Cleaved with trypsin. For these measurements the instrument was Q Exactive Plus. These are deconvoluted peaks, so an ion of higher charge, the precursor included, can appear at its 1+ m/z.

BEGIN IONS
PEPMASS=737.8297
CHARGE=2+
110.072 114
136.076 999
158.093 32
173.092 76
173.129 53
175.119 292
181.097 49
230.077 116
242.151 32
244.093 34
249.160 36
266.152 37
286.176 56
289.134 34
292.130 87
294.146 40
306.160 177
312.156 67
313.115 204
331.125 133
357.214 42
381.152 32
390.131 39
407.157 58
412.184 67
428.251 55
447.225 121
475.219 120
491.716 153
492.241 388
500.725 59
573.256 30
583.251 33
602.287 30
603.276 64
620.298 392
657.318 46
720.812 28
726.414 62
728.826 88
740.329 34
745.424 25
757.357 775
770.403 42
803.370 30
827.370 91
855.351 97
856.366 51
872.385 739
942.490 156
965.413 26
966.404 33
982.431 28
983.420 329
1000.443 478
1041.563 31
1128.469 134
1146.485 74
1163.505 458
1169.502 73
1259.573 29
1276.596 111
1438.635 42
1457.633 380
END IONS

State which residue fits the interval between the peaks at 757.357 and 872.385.
It works out to 115.028, which fits aspartate (D) (residue mass 115.027).

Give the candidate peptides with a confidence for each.
[Gln->pyro-Glu]-QSLYQDHQWMR
ID confidence: 99%

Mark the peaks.
m/z 110.07: imm. H
m/z 136.08: imm. Y
m/z 158.09: y1-17
m/z 175.12: y1
m/z 244.09: internal QD
m/z 289.13: y2-17
m/z 292.13: internal YQ
m/z 294.15: b3-18
m/z 306.16: y2
m/z 312.16: b3
m/z 381.15: internal QDH
m/z 407.16: internal YQD
m/z 447.23: a4
m/z 475.22: b4
m/z 491.72: y7-18(2+)
m/z 492.24: y3
m/z 500.73: y7(2+)
m/z 573.26: y8-18(2+)
m/z 602.29: y4-18
m/z 603.28: b5
m/z 620.30: y4
m/z 728.83: precursor-18(2+)
m/z 740.33: y5-17
m/z 757.36: y5
m/z 872.39: y6
m/z 965.41: b8-18
m/z 966.40: b8-17
m/z 982.43: y7-18
m/z 983.42: b8
m/z 1000.44: y7
m/z 1146.49: y8-17
m/z 1163.51: y8
m/z 1169.50: b9
m/z 1259.57: y9-17
m/z 1276.60: y9